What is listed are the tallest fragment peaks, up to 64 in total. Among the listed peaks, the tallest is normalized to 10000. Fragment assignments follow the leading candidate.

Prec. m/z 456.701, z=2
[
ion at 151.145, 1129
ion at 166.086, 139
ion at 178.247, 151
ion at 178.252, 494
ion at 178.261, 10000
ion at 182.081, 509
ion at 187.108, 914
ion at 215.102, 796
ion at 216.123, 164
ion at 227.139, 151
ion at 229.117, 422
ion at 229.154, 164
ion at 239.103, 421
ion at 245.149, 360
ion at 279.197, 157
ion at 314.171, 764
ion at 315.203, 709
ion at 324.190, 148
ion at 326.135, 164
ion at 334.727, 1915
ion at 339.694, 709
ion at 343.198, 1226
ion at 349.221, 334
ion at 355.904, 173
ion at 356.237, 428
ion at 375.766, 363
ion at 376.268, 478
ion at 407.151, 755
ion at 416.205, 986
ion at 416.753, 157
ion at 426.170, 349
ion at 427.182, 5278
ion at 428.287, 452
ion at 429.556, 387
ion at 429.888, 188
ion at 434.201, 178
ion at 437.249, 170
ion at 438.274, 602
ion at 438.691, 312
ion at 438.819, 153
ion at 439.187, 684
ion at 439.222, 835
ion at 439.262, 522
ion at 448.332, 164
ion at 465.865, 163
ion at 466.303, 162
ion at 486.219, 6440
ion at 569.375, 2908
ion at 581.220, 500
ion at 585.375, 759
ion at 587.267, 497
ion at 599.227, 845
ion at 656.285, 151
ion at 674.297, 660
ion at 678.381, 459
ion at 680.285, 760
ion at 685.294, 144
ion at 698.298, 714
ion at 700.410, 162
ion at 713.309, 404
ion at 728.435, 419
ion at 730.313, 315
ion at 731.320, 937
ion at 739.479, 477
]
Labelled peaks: 182.081 (y1 +Y); 239.103 (y2 +G); 326.135 (y3 +S); 427.182 (y4 +T); 599.227 (y6 +GD); 698.298 (y7 +V); 215.102 (b2 +DV); 314.171 (b3 +V); 486.219 (b5 +GD); 587.267 (b6 +T); 674.297 (b7 +S); 731.320 (b8 +G); 581.220 (y6-H2O); 680.285 (y7-H2O); 656.285 (b7-H2O); 713.309 (b8-H2O); 187.108 (a2)
Putative IDs:
1. DVVGDTSGY - 99%
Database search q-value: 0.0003 | Source protein: Annexin A5 (ANXA5, P08758) | Position in protein: 140-148 | Taxon: Homo sapiens

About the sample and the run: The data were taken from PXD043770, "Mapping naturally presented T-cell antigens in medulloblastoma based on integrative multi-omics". Organism of origin: Homo sapiens. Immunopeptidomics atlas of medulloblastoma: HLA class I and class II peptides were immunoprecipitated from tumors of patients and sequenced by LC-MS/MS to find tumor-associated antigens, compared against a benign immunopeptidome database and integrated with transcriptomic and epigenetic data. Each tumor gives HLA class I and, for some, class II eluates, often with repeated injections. Experimental condition: material: brain tumor tissue; clinical group: medulloblastoma; extract: HLA class I immunoprecipitation (W6/32). Undigested sample; no protease applied. Peptides were fragmented with CID and the spectra were recorded on Orbitrap Fusion Lumos.